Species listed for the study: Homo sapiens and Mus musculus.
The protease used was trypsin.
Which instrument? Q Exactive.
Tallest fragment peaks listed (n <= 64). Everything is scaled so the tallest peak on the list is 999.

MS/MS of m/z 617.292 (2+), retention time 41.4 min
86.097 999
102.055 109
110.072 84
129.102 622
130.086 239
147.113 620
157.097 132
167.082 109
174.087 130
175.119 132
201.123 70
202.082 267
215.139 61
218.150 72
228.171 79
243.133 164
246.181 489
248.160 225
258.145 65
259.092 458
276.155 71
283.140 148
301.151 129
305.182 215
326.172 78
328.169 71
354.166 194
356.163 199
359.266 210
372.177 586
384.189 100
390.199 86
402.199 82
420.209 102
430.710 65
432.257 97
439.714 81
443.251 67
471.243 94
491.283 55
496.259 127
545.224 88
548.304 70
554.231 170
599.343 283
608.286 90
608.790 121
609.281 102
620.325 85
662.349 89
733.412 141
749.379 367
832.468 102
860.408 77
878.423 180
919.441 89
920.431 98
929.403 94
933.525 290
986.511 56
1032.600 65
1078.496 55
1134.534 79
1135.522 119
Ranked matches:
- [-17.0265]-QMLESNKDSAK (confidence 0.99)
Modified residues: cyclisation to pyroglutamate on the N-terminus
Calculated monoisotopic mass: 1232.5707 Da
Explained intensity: 45%
Bond coverage: 9 of 10
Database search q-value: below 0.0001
Stretches of unproven order: Q1-M2
Peak annotations: imm(L/I) = 86.097, y1-H2O = 129.102, y1 = 147.113, y7 = 749.379, y1-NH3 = 130.086, y3 = 305.182, b3 = 356.163, y8 = 878.423, b5-H2O = 554.231, y9^2 = 496.259, precursor-H2O^2 13C = 608.790, imm(E) = 102.055, y4 = 420.209, b8 = 929.403, precursor-H2O^2 = 608.286, y6 = 662.349, y4-H2O = 402.199, y8^2 = 439.714, y8-H2O = 860.408, y2 = 218.150, a3 = 328.169, y2-NH3 = 201.123, y5 = 548.304, y8-H2O^2 = 430.710